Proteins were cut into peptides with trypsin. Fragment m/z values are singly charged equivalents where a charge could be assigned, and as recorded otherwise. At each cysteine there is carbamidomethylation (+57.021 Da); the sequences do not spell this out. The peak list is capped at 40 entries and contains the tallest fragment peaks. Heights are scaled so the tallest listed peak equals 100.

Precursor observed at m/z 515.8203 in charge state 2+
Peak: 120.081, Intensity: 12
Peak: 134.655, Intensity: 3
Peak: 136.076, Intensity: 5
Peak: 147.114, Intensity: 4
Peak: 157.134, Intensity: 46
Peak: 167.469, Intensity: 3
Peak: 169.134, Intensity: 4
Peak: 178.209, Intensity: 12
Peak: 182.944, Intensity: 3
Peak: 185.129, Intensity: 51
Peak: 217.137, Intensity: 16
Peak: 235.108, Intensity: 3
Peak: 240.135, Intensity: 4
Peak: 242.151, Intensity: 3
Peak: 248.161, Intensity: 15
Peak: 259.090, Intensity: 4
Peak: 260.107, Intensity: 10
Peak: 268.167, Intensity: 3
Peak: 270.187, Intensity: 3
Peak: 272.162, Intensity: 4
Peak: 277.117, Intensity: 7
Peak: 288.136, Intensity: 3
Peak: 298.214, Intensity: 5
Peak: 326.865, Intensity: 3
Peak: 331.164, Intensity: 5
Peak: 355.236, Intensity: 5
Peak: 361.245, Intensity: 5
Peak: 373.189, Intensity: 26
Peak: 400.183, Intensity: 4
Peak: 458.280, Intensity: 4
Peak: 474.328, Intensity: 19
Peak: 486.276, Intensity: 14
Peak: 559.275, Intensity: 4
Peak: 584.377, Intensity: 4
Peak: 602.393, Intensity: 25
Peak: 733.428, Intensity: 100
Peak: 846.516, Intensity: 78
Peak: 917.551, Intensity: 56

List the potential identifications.
LAIMQLITK
Match probability: 99%

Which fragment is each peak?
733.428 is y6 | 846.516 is y7 | 917.551 is y8 | 185.129 is b2 | 157.134 is a2 | 373.189 is int IMQ | 602.393 is y5 | 474.328 is y4 | 248.161 is y2 | 486.276 is int IMQL | 260.107 is int MQ | 361.245 is y3 | 355.236 is int QLI | 298.214 is b3 | 584.377 is y5-18 | 147.114 is y1 | 242.151 is int QL

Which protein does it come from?
Protein seele (LOC118279620, A0A2H1VES3, Spodoptera frugiperda), residues 103 to 111 (other genes whose proteins hold it: 1).

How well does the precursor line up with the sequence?
theoretical_mz=515.8201; error=+0.4 ppm.

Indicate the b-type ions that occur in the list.
b2 and b3.

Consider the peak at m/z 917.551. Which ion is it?
The signal at m/z 917.551 is annotated y8: the last 8 residues (AIMQLITK), charge 1+.